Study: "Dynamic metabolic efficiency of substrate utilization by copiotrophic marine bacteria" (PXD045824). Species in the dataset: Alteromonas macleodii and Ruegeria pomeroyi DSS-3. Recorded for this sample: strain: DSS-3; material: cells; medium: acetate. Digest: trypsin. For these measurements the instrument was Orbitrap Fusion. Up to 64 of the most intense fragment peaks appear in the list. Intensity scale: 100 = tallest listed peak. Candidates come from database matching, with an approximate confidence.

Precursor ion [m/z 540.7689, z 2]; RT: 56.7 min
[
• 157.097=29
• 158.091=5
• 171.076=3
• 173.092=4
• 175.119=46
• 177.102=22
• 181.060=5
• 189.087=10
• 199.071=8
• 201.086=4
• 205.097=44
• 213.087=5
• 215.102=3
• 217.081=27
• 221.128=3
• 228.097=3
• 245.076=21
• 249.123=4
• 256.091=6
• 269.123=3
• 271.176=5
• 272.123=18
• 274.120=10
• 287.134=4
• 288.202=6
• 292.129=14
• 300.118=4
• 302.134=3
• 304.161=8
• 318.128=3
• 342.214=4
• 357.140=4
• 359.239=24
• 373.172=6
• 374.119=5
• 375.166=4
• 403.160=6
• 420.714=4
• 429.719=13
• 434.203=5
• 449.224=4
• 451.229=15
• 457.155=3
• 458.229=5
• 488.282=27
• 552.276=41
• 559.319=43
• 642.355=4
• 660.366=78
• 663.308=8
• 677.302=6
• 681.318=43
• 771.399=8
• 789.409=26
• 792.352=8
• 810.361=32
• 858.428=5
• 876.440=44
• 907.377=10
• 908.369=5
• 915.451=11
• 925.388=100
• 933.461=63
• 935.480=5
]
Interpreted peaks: 175.119 y_1 +R; 288.202 y_2 +I; 359.239 y_3 +A; 488.282 y_4 +E; 559.319 y_5 +A; 660.366 y_6 +T; 789.409 y_7 +E; 876.440 y_8 +S; 933.461 y_9 +G; 205.097 b_2 +FG; 292.129 b_3 +S; 158.091 y_1-NH3; 271.176 y_2-NH3; 342.214 y_3-NH3; 642.355 y_6-H2O; 771.399 y_7-H2O; 858.428 y_8-H2O; 429.719 y_8-H2O++; 915.451 y_9-H2O; 458.229 y_9-H2O++; 274.120 b_3-H2O; 403.160 b_4-H2O; 177.102 a_2; 173.092 internal-TA; 189.087 internal-SE-CO; 199.071 internal-SE-H2O; 201.086 internal-AE; 217.081 internal-SE; 300.118 internal-SET-H2O; 302.134 internal-ETA; 318.128 internal-SET; 373.172 internal-TAEA
Hits: {"FGSETAEAIR": 0.99}
Modified residues: none; Calculated monoisotopic mass: 1079.5247 Da; Intensity explained: 58%; Bond coverage: 9 of 9; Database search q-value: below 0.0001; Organism: Ruegeria pomeroyi; Measured neutral mass: 1079.523 Da; Residues the ladder does not order: none
Apparently also in the isolation window: GVDEETFER, 2+, precursor 541.24. Ions: 157.097 b_2; 272.123 b_3; 304.161 y_2; 451.229 y_3; 552.276 y_4; 681.318 y_5; 810.361 y_6; 925.388 y_7